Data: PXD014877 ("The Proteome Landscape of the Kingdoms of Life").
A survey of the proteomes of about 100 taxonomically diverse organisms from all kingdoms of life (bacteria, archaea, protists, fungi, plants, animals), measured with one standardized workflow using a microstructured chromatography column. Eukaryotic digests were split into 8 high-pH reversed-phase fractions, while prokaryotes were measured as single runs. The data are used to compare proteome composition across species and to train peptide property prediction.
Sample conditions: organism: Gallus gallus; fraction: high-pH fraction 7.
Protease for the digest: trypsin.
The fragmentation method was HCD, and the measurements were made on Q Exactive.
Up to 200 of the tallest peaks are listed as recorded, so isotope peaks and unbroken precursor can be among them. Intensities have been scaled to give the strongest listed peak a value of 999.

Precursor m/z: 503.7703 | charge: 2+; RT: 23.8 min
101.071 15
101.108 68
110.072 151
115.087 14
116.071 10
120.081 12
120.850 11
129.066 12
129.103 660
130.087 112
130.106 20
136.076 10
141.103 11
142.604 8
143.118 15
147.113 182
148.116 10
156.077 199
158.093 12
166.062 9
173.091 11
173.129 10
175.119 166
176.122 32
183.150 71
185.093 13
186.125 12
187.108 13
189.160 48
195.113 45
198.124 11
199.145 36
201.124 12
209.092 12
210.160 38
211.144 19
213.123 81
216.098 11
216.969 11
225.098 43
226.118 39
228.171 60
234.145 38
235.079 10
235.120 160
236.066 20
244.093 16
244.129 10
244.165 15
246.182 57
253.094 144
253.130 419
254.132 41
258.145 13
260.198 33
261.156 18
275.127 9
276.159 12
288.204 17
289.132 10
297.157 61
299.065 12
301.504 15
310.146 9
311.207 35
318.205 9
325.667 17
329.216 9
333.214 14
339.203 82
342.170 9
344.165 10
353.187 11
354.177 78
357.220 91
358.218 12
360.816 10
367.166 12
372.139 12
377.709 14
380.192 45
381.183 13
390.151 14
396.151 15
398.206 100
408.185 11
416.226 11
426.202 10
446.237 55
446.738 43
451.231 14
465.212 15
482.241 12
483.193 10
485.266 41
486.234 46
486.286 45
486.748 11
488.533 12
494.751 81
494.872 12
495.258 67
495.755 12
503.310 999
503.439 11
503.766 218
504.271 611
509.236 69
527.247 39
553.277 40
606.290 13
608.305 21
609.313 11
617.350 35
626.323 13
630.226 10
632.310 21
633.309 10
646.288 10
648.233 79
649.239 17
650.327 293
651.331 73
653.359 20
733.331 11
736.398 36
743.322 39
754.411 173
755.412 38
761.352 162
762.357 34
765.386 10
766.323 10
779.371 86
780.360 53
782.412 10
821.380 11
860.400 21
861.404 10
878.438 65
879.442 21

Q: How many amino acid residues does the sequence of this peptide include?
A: 9 residues in total.

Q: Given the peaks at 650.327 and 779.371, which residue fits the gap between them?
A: Gap: 129.044 | Match: glutamate (E) | Residue mass: 129.043

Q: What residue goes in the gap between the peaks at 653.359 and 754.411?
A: The peaks are 101.052 apart, matching threonine (T) with residue mass 101.048.

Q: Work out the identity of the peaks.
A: 156.077 -> y1, 253.130 -> y2, 354.177 -> y3, 482.241 -> y4, 553.277 -> y5, 650.327 -> y6, 325.667 -> y6(2+), 779.371 -> y7, 878.438 -> y8, 228.171 -> b2, 653.359 -> b6, 754.411 -> b7, 377.709 -> b7(2+), 235.120 -> y2-H2O, 465.212 -> y4-NH3, 632.310 -> y6-H2O, 761.352 -> y7-H2O, 381.183 -> y7-H2O(2+), 210.160 -> b2-H2O, 211.144 -> b2-NH3, 339.203 -> b3-H2O, 736.398 -> b7-H2O, 101.108 -> a1, 329.216 -> a3, 297.157 -> PAQ internal, 398.206 -> PAQT internal, 426.202 -> EPAQ internal, 495.258 -> PAQTP internal, 101.071 -> Imm-Q, 110.072 -> Imm-H, 254.132 -> y2 13C, 633.309 -> y6-H2O 13C, 651.331 -> y6 13C, 755.412 -> b7 13C, 762.357 -> y7-H2O 13C, 879.442 -> y8 13C

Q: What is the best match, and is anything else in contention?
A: KVEPAQTPH (prob. 99%)

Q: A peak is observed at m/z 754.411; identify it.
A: The peak at m/z 754.411 is assigned to b7, which represents the first 7 residues (KVEPAQT), charge 1+.

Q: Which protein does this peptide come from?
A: Ubinuclein 2 (UBN2, A0A8V0YAW5, Gallus gallus), residues 788 to 796.

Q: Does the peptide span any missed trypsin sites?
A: 1 in total, after K1.